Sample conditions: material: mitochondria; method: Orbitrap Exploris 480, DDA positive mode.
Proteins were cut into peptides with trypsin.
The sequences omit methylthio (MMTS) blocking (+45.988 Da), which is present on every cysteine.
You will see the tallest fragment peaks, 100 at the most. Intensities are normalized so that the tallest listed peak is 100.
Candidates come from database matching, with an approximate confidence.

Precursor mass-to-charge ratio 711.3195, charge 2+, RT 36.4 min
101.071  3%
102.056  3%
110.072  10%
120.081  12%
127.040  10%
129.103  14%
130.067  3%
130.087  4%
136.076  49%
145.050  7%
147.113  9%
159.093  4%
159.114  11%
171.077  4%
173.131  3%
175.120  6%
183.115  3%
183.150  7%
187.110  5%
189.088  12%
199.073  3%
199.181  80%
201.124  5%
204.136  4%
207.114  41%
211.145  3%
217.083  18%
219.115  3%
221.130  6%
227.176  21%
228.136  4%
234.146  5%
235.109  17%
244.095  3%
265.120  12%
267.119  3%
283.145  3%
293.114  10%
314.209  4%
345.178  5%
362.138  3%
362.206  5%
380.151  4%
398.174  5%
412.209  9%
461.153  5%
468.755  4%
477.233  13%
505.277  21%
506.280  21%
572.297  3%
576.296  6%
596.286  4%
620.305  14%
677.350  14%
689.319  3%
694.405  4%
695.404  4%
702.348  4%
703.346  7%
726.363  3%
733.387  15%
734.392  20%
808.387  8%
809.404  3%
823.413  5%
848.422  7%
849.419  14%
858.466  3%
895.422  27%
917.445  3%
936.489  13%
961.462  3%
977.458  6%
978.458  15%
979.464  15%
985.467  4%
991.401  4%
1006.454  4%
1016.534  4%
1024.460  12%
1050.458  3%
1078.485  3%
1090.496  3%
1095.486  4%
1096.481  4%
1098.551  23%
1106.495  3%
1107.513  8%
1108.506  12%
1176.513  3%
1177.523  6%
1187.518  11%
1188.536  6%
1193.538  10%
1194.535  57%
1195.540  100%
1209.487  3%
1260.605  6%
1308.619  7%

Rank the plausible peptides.
  SFYESMTVDQSK	99%

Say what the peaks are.
101.07 -> immonium Q | 102.06 -> immonium E | 120.08 -> immonium F | 129.10 -> y1-H2O+ | 130.09 -> y1-NH3+ | 136.08 -> immonium Y | 147.11 -> y1+ | 207.11 -> a2+ | 234.15 -> y2+ | 235.11 -> b2+ | 345.18 -> y3-NH3+ | 362.21 -> y3+ | 398.17 -> b3+ | 477.23 -> y4+ | 576.30 -> y5+ | 677.35 -> y6+ | 808.39 -> y7+ | 895.42 -> y8+ | 1006.45 -> y9-H2O+ | 1024.46 -> y9+ | 1187.52 -> y10+

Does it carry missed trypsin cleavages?
None were missed.

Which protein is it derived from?
Glutathione transferase 3 (GTT3, P39996), residues 62 to 73.